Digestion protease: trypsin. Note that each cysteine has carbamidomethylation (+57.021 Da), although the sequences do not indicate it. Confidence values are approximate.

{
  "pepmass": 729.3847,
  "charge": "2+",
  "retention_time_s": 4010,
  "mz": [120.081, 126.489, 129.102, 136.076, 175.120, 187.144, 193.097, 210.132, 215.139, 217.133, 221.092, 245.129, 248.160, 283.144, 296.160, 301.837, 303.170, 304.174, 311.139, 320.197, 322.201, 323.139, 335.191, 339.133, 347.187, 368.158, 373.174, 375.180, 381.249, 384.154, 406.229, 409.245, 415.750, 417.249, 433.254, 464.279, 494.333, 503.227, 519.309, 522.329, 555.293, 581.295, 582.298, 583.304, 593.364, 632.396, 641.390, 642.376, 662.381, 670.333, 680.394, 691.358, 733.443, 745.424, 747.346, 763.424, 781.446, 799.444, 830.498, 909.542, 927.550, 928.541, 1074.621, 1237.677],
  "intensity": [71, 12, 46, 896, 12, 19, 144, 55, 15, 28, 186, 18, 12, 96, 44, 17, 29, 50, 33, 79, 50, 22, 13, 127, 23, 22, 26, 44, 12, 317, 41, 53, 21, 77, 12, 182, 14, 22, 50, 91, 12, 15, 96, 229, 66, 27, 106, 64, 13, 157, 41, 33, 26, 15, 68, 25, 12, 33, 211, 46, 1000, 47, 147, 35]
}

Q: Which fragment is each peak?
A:
| m/z | ion |
|---|---|
| 248.16 | y2 |
| 335.19 | y3 |
| 406.23 | y4 |
| 519.31 | y5 |
| 632.40 | y6 |
| 733.44 | y7 |
| 830.50 | y8 |
| 415.75 | y8 2+ |
| 927.55 | y9 |
| 464.28 | y9 2+ |
| 1074.62 | y10 |
| 1237.68 | y11 |
| 221.09 | b2 |
| 384.15 | b3 |
| 129.10 | y1-H2O |
| 909.54 | y9-H2O |
| 193.10 | a2 |
| 187.14 | internal-TI-CO |
| 215.14 | internal-TI |
| 217.13 | internal-FP-CO |
| 245.13 | internal-FP |
| 283.14 | internal-YF-CO |
| 296.16 | internal-PPT |
| 311.14 | internal-YF |
| 409.25 | internal-PPTI |
| 522.33 | internal-PPTII |
| 593.36 | internal-PPTIIA |
| 120.08 | immonium F |
| 136.08 | immonium Y |

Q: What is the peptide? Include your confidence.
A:
- GYYFPPTIIASTK	99%